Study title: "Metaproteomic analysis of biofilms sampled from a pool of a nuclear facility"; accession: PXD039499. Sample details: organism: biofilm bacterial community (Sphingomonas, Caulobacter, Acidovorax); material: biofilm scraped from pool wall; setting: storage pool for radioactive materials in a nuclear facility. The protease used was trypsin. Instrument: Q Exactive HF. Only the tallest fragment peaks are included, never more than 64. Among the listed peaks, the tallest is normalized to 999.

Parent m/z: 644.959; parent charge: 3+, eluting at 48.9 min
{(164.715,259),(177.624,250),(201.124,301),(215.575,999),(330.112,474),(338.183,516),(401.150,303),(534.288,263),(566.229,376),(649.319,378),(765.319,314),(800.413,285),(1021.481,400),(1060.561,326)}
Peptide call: EM[Oxidation]AAFAQFGSDLDASTQK
Confidence: very likely
Theoretical neutral mass: 1931.8571 Da | Intensity explained: 46% | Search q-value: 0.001 | Stretches of unproven order: E1-F5, A6-Q7, G9-L12, A14-K18
Annotated peaks: 330.112 -> b3-H2O, 401.150 -> b4-H2O, 534.288 -> y5, 566.229 -> b5, 649.319 -> y6, 765.319 -> b7, 1021.481 -> y10